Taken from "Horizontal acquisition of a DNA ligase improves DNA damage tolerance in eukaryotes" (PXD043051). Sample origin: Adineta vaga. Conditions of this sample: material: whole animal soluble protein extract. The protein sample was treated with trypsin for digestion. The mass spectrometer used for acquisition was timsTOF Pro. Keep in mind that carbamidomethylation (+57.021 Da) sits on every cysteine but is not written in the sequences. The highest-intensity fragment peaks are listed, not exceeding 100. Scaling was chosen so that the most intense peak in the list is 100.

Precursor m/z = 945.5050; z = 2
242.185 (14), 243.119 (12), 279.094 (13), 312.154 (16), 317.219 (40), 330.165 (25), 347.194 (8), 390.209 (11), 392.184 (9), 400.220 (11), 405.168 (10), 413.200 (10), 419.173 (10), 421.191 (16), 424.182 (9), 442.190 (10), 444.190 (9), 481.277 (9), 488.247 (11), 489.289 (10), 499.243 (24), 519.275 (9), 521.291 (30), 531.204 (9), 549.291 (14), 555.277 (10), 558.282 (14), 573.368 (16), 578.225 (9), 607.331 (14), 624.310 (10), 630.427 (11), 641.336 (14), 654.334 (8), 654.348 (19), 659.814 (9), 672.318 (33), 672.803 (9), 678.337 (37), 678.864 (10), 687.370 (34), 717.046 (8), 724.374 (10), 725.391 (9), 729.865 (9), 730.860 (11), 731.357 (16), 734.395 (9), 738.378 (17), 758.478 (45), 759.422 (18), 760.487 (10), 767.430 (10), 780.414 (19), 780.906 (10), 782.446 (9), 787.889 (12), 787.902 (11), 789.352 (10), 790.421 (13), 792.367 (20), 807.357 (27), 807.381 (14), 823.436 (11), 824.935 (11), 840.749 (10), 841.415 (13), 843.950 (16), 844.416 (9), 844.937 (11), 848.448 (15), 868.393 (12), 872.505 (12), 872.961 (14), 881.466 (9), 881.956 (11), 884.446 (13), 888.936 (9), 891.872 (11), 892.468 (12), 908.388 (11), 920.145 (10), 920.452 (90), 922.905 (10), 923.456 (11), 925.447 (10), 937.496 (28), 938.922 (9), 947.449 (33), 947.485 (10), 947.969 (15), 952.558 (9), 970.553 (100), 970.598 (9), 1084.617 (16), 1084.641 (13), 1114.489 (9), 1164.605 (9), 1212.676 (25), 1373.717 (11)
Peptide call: KCFIEEIPDQTLVIGK
Est. probability: 0.99
Theoretical neutral mass: 1888.9968 Da
Intensity explained: 36%
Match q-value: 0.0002
Residues the ladder does not order: C2-I4, P8-D9, T11-V13, G15-K16
Matched peaks: y(3) at 317.219, y(6) at 630.427, y(7) at 758.478, y(9) at 970.553, y(11) at 1212.676, y(15)(2+) at 881.466, b(4) at 549.291, b(5) at 678.337, b(6) at 807.381, b(7) at 920.452, b(14)(2+) at 843.950, y(9)-H2O at 952.558, y(15)-NH3(2+) at 872.961, b(3)-NH3 at 419.173, b(6)-H2O at 789.352, b(11)-H2O(2+) at 672.318, b(11)-NH3(2+) at 672.803, a(4) at 521.291, a(7) at 892.468, internal CFI at 421.191, internal PDQTLV at 654.348